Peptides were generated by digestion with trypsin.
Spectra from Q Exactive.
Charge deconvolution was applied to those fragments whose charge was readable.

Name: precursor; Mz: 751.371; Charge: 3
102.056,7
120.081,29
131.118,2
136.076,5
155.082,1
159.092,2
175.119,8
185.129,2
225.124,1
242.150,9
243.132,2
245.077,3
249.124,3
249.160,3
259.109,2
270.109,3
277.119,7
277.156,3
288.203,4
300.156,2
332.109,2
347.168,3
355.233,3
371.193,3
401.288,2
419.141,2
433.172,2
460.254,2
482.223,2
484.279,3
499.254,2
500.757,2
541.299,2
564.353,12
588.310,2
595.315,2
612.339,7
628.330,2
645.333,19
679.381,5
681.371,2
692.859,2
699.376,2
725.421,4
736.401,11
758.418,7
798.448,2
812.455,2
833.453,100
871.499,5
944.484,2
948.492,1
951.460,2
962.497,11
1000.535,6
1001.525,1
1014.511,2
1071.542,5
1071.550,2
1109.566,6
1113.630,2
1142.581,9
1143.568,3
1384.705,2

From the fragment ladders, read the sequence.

Precursor m/z 751.371 at 3+ works out to 2251.091 Da neutral mass.

y ladder, starting at 19.018 for water plus a proton, read from the C-terminus:
y1 175.119: +156.101 = R
y2 288.203: +113.084 = L/I
y3 401.288: +113.085 = L/I
y4 564.353: +163.065 = Y
y5 679.381: +115.028 = D
y6 736.401: +57.020 = G
y7 833.453: +97.052 = P
y8 962.497: +129.044 = E
y9 1109.566: +147.069 = F
Beyond the last y ion, up to the whole peptide (MH+): 1142.53 = an unread stretch

b series read N-terminus first; origin at a proton (1.007):
b2 242.150: +241.143 = a gap (could be L/I + Q, in either order)
b3 355.233: +113.083 = L/I
b 541.299: +186.066 = a gap (could be W, or A + D, or E + G, in either order)
b 612.339: +71.040 = A
b 725.421: +113.082 = L/I
b 812.455: +87.034 = S
b 1014.511: +202.056 = a gap (could be D + S, in either order)

Across the two ladders, b 1014.511 to the complement of y 1109.566: 129.03 = E

Combined: [241.143]L[186.066]ALS[202.056]EFEPGDYLLR. These steps give only the mass of each gap. Leu and Ile weigh the same, so both are written L.

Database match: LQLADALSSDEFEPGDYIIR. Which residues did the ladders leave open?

- LQ: calculated 241.143, observed 241.143
- AD: calculated 186.064, observed 186.066
- SD: calculated 202.059, observed 202.056
Its calculated mass is 2251.101 Da, and the precursor gives 2251.091.

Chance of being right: 99%
Marked peaks:
102.056,immonium E
120.081,immonium F
136.076,immonium Y
155.082,internal PG
175.119,y1+
185.129,internal LA
225.124,b2-NH3+
242.150,b2+
245.077,internal DE
249.124,internal EF-CO
249.160,internal YI-CO
259.109,internal EF-H2O
270.109,internal PGD
277.119,internal EF
277.156,internal YI
288.203,y2+
300.156,internal LAD
332.109,internal SDE
355.233,b3+
371.193,internal LADA
401.288,y3+
419.141,internal SSDE
433.172,internal PGDY
541.299,b5+
564.353,y4+
595.315,b6-NH3+
612.339,b6+
679.381,y5+
725.421,b7+
736.401,y6+
812.455,b8+
833.453,y7+
944.484,y8-H2O+
962.497,y8+
1014.511,b10+
1109.566,y9+